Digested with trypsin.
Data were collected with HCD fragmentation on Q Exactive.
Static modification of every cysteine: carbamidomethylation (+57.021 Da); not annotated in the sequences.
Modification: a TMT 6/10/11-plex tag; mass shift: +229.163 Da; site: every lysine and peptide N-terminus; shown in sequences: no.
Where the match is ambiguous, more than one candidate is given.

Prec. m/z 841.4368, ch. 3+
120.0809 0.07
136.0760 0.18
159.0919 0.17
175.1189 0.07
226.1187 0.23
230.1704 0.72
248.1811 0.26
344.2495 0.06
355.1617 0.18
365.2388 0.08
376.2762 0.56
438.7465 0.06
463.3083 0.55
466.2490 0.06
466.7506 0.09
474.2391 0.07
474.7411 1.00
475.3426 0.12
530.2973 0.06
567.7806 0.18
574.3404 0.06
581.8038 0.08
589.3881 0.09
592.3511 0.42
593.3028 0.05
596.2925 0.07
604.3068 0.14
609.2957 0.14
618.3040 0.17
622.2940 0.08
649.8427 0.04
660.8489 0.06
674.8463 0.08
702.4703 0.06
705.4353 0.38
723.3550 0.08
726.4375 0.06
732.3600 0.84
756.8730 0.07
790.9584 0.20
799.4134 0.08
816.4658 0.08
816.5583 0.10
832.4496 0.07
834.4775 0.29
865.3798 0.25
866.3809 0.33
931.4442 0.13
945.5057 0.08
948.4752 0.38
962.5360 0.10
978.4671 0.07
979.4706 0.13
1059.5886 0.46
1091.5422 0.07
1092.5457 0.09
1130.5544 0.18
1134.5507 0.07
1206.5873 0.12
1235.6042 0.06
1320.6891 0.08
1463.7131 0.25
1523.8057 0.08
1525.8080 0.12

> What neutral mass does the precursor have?
2521.289 Da = 3 × (m/z − 1.00728).

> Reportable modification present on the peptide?
None to report.

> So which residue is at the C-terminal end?
K, that is, lysine.

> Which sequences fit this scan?
- RWSSSDWTLDPQELESK	0.99

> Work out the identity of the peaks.
W immonium (159.0919); internal PQ (226.1187); tag ion (230.1704); internal PQE (355.1617); y1 (376.2762); y2 (463.3083); b6(2+) (474.7411); y7(2+) (530.2973); b7(2+) (567.7806); y3-18 (574.3404); y3 (592.3511); b8-18(2+) (609.2957); b8(2+) (618.3040); b9(2+) (674.8463); y4 (705.4353); b10-18(2+) (723.3550); b10(2+) (732.3600); y5-18 (816.4658); y5 (834.4775); b6-17 (931.4442); y6-17 (945.5057); b6 (948.4752); y6 (962.5360); y7 (1059.5886); b7 (1134.5507); b8 (1235.6042); b10 (1463.7131)

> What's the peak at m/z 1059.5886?
The peak at m/z 1059.5886 is y7: the last 7 residues (PQELESK), charge 1+.

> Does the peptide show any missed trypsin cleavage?
The missed-cleavage count is 1, with no cut after R1.